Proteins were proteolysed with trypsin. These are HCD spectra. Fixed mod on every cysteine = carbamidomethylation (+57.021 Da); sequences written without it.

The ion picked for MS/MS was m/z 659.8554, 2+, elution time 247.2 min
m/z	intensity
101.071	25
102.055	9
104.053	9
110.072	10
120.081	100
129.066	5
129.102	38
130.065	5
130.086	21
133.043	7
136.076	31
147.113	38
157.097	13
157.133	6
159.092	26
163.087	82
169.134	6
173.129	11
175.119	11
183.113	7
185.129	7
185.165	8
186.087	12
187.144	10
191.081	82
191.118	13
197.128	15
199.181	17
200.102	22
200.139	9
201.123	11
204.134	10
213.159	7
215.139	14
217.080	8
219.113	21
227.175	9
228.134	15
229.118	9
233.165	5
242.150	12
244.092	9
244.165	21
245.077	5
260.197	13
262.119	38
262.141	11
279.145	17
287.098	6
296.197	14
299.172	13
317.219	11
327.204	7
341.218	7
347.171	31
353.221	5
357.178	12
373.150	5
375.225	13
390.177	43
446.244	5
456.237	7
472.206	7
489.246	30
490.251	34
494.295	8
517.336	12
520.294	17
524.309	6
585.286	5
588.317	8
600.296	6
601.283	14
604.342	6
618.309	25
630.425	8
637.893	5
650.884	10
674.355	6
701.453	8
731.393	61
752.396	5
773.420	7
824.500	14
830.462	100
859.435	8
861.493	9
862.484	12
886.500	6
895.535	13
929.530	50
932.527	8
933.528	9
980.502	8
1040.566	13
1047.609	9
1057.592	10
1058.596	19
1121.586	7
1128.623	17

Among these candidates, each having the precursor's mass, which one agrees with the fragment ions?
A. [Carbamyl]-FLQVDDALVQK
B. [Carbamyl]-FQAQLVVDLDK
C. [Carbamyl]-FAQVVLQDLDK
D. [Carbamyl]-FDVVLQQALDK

Choice C ([Carbamyl]-FAQVVLQDLDK). Looking at matched b and y ions, we get 3 for A, 8 for B, 15 for C and 5 for D.

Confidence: 0.99
Peaks accounted for: 147.11 (y1); 262.14 (y2); 375.23 (y3); 490.25 (y4); 618.31 (y5); 731.39 (y6); 830.46 (y7); 929.53 (y8); 1057.59 (y9); 1128.62 (y10); 191.08 (b1); 262.12 (b2); 390.18 (b3); 489.25 (b4); 588.32 (b5); 129.10 (y1-H2O); 130.09 (y1-NH3); 600.30 (y5-H2O); 601.28 (y5-NH3); 1040.57 (y9-NH3); 520.29 (y9-H2O++); 373.15 (b3-NH3); 163.09 (a1); 185.17 (internal VL-CO); 200.10 (internal AQ); 200.14 (internal QV-CO); 201.12 (internal DL-CO); 213.16 (internal VL); 228.13 (internal QV); 229.12 (internal DL); 242.15 (internal LQ); 244.09 (internal QD); 299.17 (internal AQV); 327.20 (internal QVV); 341.22 (internal VLQ); 357.18 (internal LQD); 472.21 (internal QDLD); 101.07 (immonium Q); 120.08 (immonium F)